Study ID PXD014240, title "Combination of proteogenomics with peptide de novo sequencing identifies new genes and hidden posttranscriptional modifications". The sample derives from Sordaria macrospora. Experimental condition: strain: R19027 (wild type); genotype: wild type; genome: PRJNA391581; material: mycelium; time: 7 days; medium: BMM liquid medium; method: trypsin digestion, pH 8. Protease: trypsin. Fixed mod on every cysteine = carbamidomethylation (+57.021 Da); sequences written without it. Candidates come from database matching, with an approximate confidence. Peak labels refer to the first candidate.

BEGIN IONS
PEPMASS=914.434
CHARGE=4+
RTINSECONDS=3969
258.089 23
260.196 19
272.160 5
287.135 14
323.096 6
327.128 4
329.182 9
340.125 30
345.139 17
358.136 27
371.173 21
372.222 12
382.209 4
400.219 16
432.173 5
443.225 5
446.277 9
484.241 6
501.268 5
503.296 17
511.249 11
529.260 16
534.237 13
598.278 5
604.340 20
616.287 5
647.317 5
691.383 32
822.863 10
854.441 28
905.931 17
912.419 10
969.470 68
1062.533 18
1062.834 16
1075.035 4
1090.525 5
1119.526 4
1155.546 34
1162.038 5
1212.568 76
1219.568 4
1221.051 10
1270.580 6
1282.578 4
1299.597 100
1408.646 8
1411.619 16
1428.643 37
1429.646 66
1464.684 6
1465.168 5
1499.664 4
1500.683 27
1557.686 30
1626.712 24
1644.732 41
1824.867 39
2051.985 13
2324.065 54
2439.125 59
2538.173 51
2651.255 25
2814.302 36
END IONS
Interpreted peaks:
1824.867  y15
969.470  y16^2+
2051.985  y17
1090.525  y19^2+
2324.065  y21
2439.125  y22
2538.173  y23
2651.255  y24
2814.302  y25
358.136  b3
340.125  b3-H2O
371.173  internal LPC
534.237  internal PCIY
Putative peptide: ENNLPCIYLVDSGGANLPHQ(deam)SDVFPDREHFGR
Reliability: 0.70